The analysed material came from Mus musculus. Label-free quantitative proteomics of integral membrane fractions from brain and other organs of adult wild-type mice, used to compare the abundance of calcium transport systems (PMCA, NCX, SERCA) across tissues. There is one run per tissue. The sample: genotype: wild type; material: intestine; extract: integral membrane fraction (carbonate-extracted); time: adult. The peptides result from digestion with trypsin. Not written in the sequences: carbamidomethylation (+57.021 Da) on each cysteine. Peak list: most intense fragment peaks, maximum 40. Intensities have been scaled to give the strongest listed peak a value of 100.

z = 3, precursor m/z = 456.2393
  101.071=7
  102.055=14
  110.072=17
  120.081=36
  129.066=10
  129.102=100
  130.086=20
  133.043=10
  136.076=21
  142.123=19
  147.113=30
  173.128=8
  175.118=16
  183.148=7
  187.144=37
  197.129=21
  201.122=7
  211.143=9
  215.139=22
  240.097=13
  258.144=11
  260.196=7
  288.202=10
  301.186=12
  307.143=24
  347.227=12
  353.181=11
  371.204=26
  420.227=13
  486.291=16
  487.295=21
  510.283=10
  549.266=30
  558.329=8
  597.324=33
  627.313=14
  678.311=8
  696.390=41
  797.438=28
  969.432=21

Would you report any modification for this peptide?
Modifications to report: none.

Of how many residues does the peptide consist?
The peptide has 12 residues.

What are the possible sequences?
IGVKGSFEELCK, confident

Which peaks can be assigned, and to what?
102.055 imm(E), 120.081 imm(F), 129.102 y(1)-H2O+, 130.086 y(1)-NH3+, 133.043 imm(C(cam)), 147.113 y(1)+, 307.143 y(2)+, 420.227 y(3)+, 549.266 y(4)+, 627.313 y(11)++, 678.311 y(5)+, 969.432 y(8)+

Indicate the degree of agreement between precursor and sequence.
The calculated m/z is 456.2394, so the error is -0.1 ppm.

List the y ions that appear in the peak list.
y1, y2, y3, y4, y5, y8 and y11.

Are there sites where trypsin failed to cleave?
Yes, 1; the enzyme did not cut after K4.